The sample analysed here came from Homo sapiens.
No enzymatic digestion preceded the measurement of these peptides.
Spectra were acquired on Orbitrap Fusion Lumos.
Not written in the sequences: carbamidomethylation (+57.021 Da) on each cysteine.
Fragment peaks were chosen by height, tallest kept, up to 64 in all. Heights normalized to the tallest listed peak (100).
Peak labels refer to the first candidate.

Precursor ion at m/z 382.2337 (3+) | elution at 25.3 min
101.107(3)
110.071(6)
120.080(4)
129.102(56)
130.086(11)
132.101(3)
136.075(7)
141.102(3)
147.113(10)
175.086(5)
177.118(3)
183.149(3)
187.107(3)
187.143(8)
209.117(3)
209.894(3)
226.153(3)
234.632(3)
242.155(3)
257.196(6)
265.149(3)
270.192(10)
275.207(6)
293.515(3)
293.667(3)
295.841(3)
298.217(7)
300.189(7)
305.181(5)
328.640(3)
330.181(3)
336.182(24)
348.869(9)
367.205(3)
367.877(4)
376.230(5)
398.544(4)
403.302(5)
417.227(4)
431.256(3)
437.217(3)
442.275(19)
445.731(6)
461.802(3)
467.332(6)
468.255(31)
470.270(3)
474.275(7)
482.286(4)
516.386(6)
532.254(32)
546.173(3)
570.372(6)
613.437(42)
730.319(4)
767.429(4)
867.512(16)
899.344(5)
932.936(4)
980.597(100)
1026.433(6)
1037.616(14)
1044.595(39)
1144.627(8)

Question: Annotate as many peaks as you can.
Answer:
imm. K: 101.107
y1-18: 129.102
y1-17: 130.086
y1: 147.113
b3^2+: 209.117
y2-18: 257.196
b2: 270.192
y2: 275.207
prec-18^3+: 376.230
y3: 403.302
b3: 417.227
PLKK internal: 467.332
b4-64: 468.255
y4: 516.386
b4: 532.254
y5: 613.437

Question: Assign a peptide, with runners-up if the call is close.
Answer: RLM[+15.9949]DPLKKK, firm

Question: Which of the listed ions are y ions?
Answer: y1, y2, y3, y4 and y5.

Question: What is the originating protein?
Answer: Tubulin polyglutamylase TTLL11 (TTLL11, Q8NHH1), residues 482 to 490.

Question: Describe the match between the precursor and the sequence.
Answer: The m/z calculates to 382.2339, so the error is -0.5 ppm.